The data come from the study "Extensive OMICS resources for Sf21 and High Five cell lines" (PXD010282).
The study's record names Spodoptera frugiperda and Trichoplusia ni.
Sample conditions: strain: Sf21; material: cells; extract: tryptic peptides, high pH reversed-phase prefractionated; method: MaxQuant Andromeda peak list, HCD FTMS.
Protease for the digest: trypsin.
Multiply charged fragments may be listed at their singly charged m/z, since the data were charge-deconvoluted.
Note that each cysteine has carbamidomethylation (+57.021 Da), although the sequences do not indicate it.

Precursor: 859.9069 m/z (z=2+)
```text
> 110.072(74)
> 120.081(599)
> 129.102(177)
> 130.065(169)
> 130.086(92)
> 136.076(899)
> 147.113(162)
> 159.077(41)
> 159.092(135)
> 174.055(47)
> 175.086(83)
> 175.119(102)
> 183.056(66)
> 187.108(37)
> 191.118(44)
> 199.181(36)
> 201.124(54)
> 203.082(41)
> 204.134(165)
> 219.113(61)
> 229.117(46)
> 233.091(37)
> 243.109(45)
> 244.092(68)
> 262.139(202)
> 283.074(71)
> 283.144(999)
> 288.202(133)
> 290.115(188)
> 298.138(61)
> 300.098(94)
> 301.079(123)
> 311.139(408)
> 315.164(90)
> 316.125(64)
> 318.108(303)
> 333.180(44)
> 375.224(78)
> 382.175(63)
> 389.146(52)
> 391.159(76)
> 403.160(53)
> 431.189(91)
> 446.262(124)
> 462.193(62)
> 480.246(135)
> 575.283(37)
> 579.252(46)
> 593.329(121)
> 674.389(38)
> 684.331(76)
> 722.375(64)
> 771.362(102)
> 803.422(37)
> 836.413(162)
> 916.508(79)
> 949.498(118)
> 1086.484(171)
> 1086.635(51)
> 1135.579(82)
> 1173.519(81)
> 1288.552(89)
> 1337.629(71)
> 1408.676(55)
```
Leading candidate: YFASDWLNEFAIDK
Estimated confidence: secure
Modifications: none
Formula: C82H111N17O24
Error: +0.3 ppm
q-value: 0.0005
Protein match: Jumonji domain-containing protein 4 (SFRICE_012397, A0A2H1WWN9)
Location: 145-158
Taxon: Spodoptera frugiperda
Matched peaks: 120.08 = immonium F; 129.10 = y_1-H2O+; 130.09 = y_1-NH3+; 136.08 = immonium Y; 147.11 = y_1+; 159.08 = int AS; 159.09 = immonium W; 191.12 = int FA-CO; 201.12 = int ID-CO; 219.11 = int FA; 229.12 = int ID; 244.09 = int NE; 262.14 = y_2+; 283.14 = a_2+; 311.14 = b_2+; 375.22 = y_3+; 382.18 = b_3+; 389.15 = int SDW; 391.16 = int NEF; 446.26 = y_4+; 593.33 = y_5+; 722.38 = y_6+; 836.41 = y_7+; 949.50 = y_8+; 1135.58 = y_9+; 1337.63 = y_11+; 1408.68 = y_12+